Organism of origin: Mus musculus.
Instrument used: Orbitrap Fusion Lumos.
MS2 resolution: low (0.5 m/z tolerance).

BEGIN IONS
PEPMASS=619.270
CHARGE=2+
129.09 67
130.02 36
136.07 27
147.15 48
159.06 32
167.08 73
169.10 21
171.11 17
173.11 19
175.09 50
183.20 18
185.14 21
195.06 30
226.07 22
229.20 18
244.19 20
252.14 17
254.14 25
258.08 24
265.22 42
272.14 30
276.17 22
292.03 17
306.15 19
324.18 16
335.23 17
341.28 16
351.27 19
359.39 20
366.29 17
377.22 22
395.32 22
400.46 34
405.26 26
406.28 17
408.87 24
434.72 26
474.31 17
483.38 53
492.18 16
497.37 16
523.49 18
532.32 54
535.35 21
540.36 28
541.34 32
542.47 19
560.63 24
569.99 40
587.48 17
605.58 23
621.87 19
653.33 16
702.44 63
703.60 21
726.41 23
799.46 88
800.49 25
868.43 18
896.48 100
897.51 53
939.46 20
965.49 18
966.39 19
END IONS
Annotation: 276.17 = y2 +EK; 405.26 = y3 +E; 492.18 = y4 +S; 702.44 = y6 +PL; 799.46 = y7 +P; 400.46 = y7(2+); 966.39 = y8 +S[Phospho]; 532.32 = y9(2+) +P; 175.09 = b2 +SS; 272.14 = b3 +P; 129.09 = y1-H2O; 868.43 = y8-H3PO4; 965.49 = y9-H3PO4; 483.38 = y9-H3PO4(2+); 254.14 = b3-H2O; 341.28 = b4-H3PO4; 535.35 = b6-H3PO4; 244.19 = a3; 147.15 = y1 or a2; 569.99 = parent-H3PO4(2+); 703.60 = y6 13C; 800.49 = y7 13C
Interpretation: SSPS[Phospho]PPLSEEK
Assignment confidence: very high
Also possible: none close
Modifications: phosphorylation on S4
Formula: C49H81N12O23P
Source protein: Sorting nexin-11 (Snx11, Q91WL6)
Residues: 191-201
Neutral mass: 1236.525 Da
Order not fixed by the main ion series: P6-L7, E10-K11